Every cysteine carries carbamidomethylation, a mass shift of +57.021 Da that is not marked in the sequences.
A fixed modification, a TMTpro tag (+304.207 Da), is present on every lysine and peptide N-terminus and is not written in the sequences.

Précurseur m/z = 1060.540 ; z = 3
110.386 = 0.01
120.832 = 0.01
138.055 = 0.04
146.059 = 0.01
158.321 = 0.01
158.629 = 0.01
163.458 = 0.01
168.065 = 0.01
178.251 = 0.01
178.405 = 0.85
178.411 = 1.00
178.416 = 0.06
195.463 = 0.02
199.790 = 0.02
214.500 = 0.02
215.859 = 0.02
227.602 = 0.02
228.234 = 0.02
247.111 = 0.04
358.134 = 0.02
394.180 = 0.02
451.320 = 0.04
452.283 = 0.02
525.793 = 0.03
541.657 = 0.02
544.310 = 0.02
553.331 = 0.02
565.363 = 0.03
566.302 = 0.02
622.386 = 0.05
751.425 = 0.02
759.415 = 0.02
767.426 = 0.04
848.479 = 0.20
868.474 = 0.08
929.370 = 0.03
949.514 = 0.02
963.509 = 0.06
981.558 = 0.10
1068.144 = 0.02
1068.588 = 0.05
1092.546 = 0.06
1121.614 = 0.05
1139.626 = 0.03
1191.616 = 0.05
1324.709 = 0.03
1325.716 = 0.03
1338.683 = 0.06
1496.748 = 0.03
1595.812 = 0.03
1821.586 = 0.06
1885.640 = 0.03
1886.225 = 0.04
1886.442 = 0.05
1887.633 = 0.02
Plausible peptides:
1. FTVDTISAGQGDVM[Oxidation]VFVEDPEGNK: very high, 99%
Modified residues: oxidation on M14; Elemental formula: C127[13C]14H221N29[15N]4O47S; Matched intensity: 30%; Cleavages seen: 19 of 23; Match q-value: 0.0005; Precursor neutral mass: 3178.598 Da
Assignments: GQGD internal 358.134; M[Oxidation]VF internal 394.180; y1+ 451.320; b1+ 452.283; b2+ 553.331; y2+ 565.363; y3+ 622.386; y4+ 751.425; b4+ 767.426; y5+ 848.479; b5+ 868.474; y6+ 963.509; b6+ 981.558; b7+ 1068.588; y7+ 1092.546; b8-H2O+ 1121.614; b8+ 1139.626; y8+ 1191.616; b10+ 1324.709; b10+ iso1 1325.716; y9+ 1338.683; b12+ 1496.748; b13+ 1595.812

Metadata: Sample species: Homo sapiens. The protease here was trypsin. Instrument used: Orbitrap Fusion Lumos. Fragmentation used: HCD.